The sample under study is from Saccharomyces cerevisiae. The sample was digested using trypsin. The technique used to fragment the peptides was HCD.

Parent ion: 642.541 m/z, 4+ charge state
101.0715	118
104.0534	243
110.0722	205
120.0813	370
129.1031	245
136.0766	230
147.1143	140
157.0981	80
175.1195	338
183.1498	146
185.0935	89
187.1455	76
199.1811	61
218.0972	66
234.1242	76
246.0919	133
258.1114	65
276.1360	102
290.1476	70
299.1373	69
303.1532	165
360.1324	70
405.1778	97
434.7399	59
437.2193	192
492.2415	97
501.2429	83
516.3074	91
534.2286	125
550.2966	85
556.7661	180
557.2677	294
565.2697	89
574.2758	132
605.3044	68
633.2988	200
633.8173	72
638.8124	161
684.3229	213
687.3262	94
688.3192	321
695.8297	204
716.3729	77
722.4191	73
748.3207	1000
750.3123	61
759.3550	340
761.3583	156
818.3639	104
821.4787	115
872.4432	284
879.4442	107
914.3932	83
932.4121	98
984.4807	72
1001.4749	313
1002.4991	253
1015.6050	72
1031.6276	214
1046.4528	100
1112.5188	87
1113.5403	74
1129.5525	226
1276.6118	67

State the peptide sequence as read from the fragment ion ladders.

Precursor: m/z 642.541; charge: 4+; neutral mass: 2566.135 Da.

y-ion ladder, read starting at the C-terminus, from H2O plus a proton (19.018):
y1 175.1195: +156.1017 = R
y2 290.1476: +115.0281 = D
y3 437.2193: +147.0717 = F
y4 574.2758: +137.0565 = H
y5 688.3192: +114.0434 = N
y6 759.3550: +71.0358 = A
y7 872.4432: +113.0882 = L/I
y8 1001.4749: +129.0317 = E
y9 1129.5525: +128.0776 = Q
y10 1276.6118: +147.0593 = F
Between the last y ion and the whole peptide (MH+): 1290.53 = a gap (residues unknown)

b fragments, read from the N-terminus, starting with one proton (1.007):
b(n) 405.1778: +404.1705 = a gap (residues unknown)
b(n) 534.2286: +129.0508 = E
b(n) 633.2988: +99.0702 = V
b(n) 748.3207: +115.0219 = D
b(n) 932.4121: +184.0914 = possibly P + S
b(n) 1046.4528: +114.0407 = N

Given the precursor mass, the b ion at 1046.4528 and the y ion at 1276.6118 break bonds that are 245.08 apart: possibly M + N

That gives [404.1705 Da]EVD[184.0914 Da]N[245.08 Da]FQELANHFDR; these steps do not settle the rest. L = Leu or Ile.

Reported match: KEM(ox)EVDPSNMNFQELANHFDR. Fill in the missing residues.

404.1705 = KEM(ox) (calculated 404.173)
184.0914 = PS (calculated 184.085)
245.08 = MN (calculated 245.083)
Calculated mass 2566.122 Da; observed 2566.135 Da.

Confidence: very strong, 99%
Annotation:
748.3207  b6
120.0813  imm(F)
759.3550  y6
175.1195  y1
688.3192  y5
1001.4749  y8
872.4432  y7
104.0534  imm(M)
1129.5525  y9
684.3229  b6-CH4SO
110.0722  imm(H)
695.8297  y11^2
633.2988  b5
437.2193  y3
556.7661  y9-NH3^2
638.8124  y10^2
761.3583  y12^2
246.0919  int. NM
574.2758  y4
534.2286  b4
101.0715  imm(Q)
818.3639  y13^2
276.1360  int. FQ
1046.4528  b9
932.4121  b8
492.2415  y8-H2O^2
405.1778  b3
687.3262  y11-NH3^2
185.0935  int. PS
565.2697  y9^2
1112.5188  y9-NH3
501.2429  y8^2
914.3932  b8-H2O
157.0981  int. PS-CO
360.1324  int. NMN
290.1476  y2
299.1373  int. PSN
1276.6118  y10
218.0972  int. NM-CO
258.1114  int. QE